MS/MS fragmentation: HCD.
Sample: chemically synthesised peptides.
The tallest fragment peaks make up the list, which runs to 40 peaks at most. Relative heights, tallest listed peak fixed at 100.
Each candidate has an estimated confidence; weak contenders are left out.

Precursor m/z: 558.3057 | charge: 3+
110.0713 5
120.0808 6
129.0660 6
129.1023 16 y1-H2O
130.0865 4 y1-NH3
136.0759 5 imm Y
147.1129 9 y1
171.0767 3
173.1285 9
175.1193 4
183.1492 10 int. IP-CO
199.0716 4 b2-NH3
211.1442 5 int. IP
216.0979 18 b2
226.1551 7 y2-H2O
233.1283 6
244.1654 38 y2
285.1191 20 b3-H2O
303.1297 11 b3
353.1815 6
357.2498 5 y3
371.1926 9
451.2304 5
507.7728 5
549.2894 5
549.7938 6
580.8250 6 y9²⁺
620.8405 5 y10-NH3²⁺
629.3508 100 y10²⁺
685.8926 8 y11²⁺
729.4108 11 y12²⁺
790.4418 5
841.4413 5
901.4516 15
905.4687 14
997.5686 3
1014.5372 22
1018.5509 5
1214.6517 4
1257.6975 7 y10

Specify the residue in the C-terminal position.
Lysine, i.e. K.

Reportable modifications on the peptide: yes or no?
No, none to report.

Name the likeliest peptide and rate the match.
TNSIPYQNRIELPK
How sure: very high, 99%

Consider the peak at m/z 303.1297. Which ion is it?
m/z 303.1297 is labelled b3, which refers to the first 3 residues (TNS), charge 1+.

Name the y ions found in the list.
y1, y2, y3, y9, y10, y11 and y12.